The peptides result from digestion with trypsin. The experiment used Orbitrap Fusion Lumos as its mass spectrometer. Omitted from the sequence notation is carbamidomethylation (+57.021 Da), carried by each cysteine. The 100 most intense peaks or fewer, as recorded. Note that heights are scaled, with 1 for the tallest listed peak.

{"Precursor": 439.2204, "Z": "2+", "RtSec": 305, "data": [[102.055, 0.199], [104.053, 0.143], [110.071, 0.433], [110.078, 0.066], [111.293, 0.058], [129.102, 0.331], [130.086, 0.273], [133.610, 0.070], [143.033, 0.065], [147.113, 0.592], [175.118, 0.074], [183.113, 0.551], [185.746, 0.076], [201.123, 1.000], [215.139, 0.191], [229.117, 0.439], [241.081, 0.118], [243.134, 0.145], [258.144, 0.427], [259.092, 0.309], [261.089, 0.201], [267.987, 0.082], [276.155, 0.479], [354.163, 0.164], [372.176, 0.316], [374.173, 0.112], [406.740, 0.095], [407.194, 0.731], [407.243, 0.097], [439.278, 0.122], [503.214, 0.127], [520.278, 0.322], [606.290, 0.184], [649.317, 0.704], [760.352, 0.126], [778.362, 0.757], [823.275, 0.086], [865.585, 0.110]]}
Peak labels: 147.11: y1 +K; 276.16: y2 +E; 407.19: y3 +M; 520.28: y4 +I; 649.32: y5 +E; 778.36: y6 +E; 229.12: b2 +VE; 129.10: y1-H2O; 130.09: y1-NH3; 258.14: y2-H2O; 760.35: y6-H2O; 201.12: a2; 215.14: int(EI-CO); 241.08: int(EE-H2O); 243.13: int(EI); 259.09: int(EE); 261.09: int(ME); 354.16: int(EEI-H2O); 372.18: int(EEI); 374.17: int(EIM); 503.21: int(EEIM); 102.06: imm. E; 104.05: imm. M
Call: VEEIMEK
Confidence in the match: 99%
Could also be: none found
PTMs: none
Elemental formula: C37H64N8O14S
Calculated monoisotopic mass: 876.4263 Da
Mass error: -0.0 ppm
Intensity explained: 79%
Bonds covered: 6 of 6
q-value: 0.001
Precursor neutral mass: 876.426 Da